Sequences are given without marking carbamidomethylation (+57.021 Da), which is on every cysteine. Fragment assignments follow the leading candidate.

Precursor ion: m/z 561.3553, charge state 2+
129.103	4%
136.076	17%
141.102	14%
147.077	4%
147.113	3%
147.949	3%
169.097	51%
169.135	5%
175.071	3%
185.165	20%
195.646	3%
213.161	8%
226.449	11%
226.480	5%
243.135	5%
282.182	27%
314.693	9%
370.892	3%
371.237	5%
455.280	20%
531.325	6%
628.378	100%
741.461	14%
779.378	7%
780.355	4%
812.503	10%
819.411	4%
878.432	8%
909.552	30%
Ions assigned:
ion	m/z
y5+	531.33
y6+	628.38
y6++	314.69
y7+	741.46
y7++	371.24
y8+	812.50
y9+	909.55
y9++	455.28
b2+	213.16
a2+	185.17
int(PA-CO)	141.10
int(PA)	169.10
int(PAL)	282.18
Best match: LVPALPASVVR [99%]
Modified residues: none; Monoisotopic mass: 1120.6968 Da; Error: -0.7 ppm; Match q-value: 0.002; Observed mass: 1120.696 Da

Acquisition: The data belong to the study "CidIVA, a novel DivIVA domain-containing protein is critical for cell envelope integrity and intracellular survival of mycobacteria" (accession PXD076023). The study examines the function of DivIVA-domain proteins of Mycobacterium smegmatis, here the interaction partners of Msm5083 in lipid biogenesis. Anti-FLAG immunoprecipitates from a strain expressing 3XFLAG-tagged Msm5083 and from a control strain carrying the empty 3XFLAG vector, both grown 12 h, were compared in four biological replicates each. Recorded for this sample: organism: Mycobacterium smegmatis; material: cell lysate immunoprecipitate; treatment: anti-FLAG pull-down; time: 12 h growth. Proteins were proteolysed with trypsin. Acquired on orbitrap with HCD.